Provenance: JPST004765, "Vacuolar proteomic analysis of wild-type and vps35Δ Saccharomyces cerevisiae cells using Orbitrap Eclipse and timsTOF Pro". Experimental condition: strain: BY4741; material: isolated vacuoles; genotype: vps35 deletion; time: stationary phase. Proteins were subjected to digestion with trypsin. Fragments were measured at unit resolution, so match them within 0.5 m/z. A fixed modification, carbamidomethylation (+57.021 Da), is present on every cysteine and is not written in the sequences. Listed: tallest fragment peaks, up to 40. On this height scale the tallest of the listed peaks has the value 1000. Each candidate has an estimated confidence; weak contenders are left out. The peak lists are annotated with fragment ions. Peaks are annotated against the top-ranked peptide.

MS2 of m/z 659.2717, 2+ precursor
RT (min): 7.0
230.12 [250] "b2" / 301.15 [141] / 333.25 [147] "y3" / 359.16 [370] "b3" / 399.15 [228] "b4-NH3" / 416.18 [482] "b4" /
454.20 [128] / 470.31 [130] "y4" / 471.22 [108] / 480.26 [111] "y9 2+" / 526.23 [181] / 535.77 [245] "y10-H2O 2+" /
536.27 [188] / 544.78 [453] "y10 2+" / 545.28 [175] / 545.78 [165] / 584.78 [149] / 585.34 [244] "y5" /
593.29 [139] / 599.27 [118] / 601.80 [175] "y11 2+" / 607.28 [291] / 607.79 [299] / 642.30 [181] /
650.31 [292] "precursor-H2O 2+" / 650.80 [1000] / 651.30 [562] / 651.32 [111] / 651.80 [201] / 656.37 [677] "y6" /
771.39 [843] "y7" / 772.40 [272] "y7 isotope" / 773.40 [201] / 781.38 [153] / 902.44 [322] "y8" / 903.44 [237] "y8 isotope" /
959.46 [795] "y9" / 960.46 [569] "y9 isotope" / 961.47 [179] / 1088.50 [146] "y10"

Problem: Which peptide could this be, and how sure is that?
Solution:
1. DNEGMDADHSVK (0.99)

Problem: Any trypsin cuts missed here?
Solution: None present.

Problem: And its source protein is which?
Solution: Suppressor of lethality of KEX2 GAS1 double null mutant protein 1 (SKG1, P36169), residues 289 to 300.

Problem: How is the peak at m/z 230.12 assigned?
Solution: The annotation at m/z 230.12 is b2, which stands for the first 2 residues (DN), charge 1+.

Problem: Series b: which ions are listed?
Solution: b2, b3 and b4.